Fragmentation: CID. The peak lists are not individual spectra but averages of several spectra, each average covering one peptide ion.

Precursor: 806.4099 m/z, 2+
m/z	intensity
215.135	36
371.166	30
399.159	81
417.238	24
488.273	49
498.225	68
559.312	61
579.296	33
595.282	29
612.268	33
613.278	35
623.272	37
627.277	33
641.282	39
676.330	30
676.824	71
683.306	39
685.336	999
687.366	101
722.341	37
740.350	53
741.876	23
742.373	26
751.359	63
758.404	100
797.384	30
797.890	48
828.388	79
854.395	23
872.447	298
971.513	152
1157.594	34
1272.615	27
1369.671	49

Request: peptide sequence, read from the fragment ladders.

The 2+ precursor at m/z 806.4099 corresponds to a neutral mass of 1610.805 Da.

y series from the C-terminal end, starting value H2O + H+ (19.018):
y? 417.238: +398.220 = an unread stretch
y? 488.273: +71.035 = A
y? 559.312: +71.039 = A
y? 687.366: +128.054 = Q
y? 758.404: +71.038 = A
y? 872.447: +114.043 = N
y? 971.513: +99.066 = V
y? 1157.594: +186.081 = W
y? 1272.615: +115.021 = D
y? 1369.671: +97.056 = P
MH+ - last y ion: 242.14 = a gap (could be E + L/I, or K + N, in either order)

b series (read from the N-terminus; start 1.007, a proton):
b? 641.282: +640.275 = an unread stretch
b? 740.350: +99.068 = V
b? 854.395: +114.045 = N

Partial sequence: [242.14]PDWVNAQAA[398.220].

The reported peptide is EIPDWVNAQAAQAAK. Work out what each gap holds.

Gap 242.14 -> EI (242.127)
Gap 398.220 -> QAAK (398.228)
Its calculated mass is 1610.805 Da, and the precursor gives 1610.805.

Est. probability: 99%
Annotation: y4 (417.238), y5 (488.273), y6 (559.312), y7 (687.366), y8 (758.404), y9 (872.447), y10 (971.513), y11 (1157.594), y11++ (579.296), y12 (1272.615), y13 (1369.671), y13++ (685.336), y14++ (741.876), b5 (641.282), b6 (740.350), b7 (854.395), y13-H2O++ (676.330), y13-NH3++ (676.824), b5-H2O (623.272), b6-H2O (722.341), a2 (215.135), p-H2O++ (797.384), p-NH3++ (797.890), internal-PDW (399.159), internal-PDWV (498.225), internal-PDWVN (612.268), internal-PDWVNA (683.306), y14++ M+1 (742.373)